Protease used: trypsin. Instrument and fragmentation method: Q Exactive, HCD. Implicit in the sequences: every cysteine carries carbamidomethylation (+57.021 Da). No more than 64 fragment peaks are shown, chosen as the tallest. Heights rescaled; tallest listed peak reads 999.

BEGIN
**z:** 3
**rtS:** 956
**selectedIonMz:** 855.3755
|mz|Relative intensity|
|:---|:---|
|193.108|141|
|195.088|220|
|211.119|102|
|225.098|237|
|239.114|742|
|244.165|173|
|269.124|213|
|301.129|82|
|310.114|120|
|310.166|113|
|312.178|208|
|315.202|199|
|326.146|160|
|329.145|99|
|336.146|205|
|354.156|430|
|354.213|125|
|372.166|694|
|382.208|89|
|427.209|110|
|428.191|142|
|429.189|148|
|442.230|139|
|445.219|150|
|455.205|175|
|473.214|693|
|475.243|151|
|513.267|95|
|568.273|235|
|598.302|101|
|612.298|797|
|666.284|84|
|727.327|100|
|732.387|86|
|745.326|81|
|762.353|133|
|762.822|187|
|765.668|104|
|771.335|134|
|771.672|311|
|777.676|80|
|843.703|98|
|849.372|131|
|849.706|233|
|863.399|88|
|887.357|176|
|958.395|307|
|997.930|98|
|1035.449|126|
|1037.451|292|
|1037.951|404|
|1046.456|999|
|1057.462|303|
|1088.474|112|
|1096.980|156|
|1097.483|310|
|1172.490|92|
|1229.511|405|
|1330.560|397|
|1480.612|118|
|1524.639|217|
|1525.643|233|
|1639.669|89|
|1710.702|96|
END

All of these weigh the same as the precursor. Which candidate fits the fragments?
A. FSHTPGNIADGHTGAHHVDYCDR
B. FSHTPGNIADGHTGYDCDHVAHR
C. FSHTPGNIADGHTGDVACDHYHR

C, sequence FSHTPGNIADGHTGDVACDHYHR. Matched b and y fragment ions: 13 for A, 14 for B and 19 for C.

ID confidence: 99%
Peak annotations:
y2 +HR: 312.18
y3 +Y: 475.24
y4 +H: 612.30
y5 +D: 727.33
y6 +C: 887.36
y7 +A: 958.40
y8 +V: 1057.46
y9 +D: 1172.49
y10 +G: 1229.51
y11 +T: 1330.56
y13 +GH: 1524.64
y13++: 762.82
y14 +D: 1639.67
y15 +A: 1710.70
y18++ +GNI: 997.93
y19++ +P: 1046.46
y20++ +T: 1096.98
b3 +FSH: 372.17
b4 +T: 473.21
y19-H2O++: 1037.45
y19-NH3++: 1037.95
y20-NH3++: 1088.47
b3-H2O: 354.16
b4-H2O: 455.21
b15-H2O++: 745.33
a4: 445.22
p-H2O+++: 849.37
p-NH3+++: 849.71
int. GH: 195.09
int. HT-CO: 211.12
int. SH: 225.10
int. HT: 239.11
int. PGN: 269.12
int. HY: 301.13
int. DGH: 310.11
int. SHT: 326.15
int. PGNI: 382.21
int. PGNIAD: 568.27
y20++ isotope: 1097.48
y13 isotope: 1525.64